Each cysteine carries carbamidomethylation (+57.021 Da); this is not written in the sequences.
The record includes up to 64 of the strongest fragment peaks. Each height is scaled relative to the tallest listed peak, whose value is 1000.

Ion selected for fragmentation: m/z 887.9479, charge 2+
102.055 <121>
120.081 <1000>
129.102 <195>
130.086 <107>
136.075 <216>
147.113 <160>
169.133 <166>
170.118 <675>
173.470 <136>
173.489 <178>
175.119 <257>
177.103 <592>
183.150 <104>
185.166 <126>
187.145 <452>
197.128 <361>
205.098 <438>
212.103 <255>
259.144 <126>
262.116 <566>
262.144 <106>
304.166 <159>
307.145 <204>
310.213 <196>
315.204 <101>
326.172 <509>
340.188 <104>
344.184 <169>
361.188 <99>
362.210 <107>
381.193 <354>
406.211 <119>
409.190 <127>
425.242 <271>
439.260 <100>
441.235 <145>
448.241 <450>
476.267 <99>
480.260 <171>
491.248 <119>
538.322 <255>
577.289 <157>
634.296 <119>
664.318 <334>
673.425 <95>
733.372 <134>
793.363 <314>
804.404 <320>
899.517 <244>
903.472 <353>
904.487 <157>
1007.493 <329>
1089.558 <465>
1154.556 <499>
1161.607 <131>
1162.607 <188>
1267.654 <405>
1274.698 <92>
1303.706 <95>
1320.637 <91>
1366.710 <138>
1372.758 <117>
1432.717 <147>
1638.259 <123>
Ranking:
  GFGFVLFK[hydroxyisobutyryl]ESESVDK (90%)
Mods: hydroxyisobutyrylation on K8
Calculated monoisotopic mass: 1773.8825 Da
Error: -0.7 ppm
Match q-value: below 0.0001
Organism: Mus musculus
Order taken from the database: G1-F2, S12-V13
What each peak is: 147.11 [y1], 262.14 [y2], 448.24 [y4], 577.29 [y5], 664.32 [y6], 793.36 [y7], 1007.49 [y8], 1154.56 [y9], 1267.65 [y10], 1366.71 [y11], 205.10 [b2], 262.12 [b3], 409.19 [b4], 129.10 [y1-H2O], 130.09 [y1-NH3], 344.18 [y3-NH3], 177.10 [a2], 381.19 [a4], 304.17 [int GFV], 491.25 [int FK[hydroxyisobutyryl]E], 102.06 [immonium E], 120.08 [immonium F]

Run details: Sample organism: Mus musculus. Proteolysis: trypsin. These are HCD spectra acquired on Q Exactive Plus.